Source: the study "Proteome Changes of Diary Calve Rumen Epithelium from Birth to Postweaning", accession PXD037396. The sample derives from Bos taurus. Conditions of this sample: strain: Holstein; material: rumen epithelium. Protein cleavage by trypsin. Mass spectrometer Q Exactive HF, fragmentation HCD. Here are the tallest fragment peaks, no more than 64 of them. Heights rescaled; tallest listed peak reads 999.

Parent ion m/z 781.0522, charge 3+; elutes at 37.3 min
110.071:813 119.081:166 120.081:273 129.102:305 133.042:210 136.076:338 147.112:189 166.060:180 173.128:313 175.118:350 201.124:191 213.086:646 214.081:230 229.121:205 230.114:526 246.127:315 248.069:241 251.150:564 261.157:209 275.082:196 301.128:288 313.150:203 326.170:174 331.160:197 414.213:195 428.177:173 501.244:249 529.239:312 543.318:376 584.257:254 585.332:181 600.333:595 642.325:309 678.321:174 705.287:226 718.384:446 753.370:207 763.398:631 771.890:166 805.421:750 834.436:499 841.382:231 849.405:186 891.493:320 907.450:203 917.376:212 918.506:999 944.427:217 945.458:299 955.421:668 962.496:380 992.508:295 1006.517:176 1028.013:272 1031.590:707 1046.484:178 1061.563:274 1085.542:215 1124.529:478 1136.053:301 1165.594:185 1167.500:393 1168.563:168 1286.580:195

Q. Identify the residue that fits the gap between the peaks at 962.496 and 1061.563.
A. gap=99.067; residue=valine (V); residue mass=99.068

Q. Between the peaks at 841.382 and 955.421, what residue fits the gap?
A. The difference is 114.039, which corresponds to asparagine (N), residue mass 114.043.

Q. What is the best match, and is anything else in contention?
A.
1. IHPASGDYNPDLVQAYGPGLEK, 0.99

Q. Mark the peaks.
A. 110.071: Imm-H, 129.102: y1-H2O, 136.076: Imm-Y, 147.112: y1, 251.150: b2, 313.150: internal-PASG, 326.170: internal-PDL, 428.177: internal-PASGD, 543.318: y5, 584.257: b11^2, 600.333: y6, 678.321: b7, 763.398: y7, 834.436: y8, 841.382: b8, 945.458: y9-NH3, 955.421: b9, 962.496: y9, 1061.563: y10, 1167.500: b11

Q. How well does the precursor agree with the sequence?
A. Theoretical m/z 781.0535; mass error -1.6 ppm.

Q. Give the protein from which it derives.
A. Filamin B (FLNB, E1BKX7), residues 636 to 657.

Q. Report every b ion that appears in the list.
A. b2, b7, b8, b9 and b11.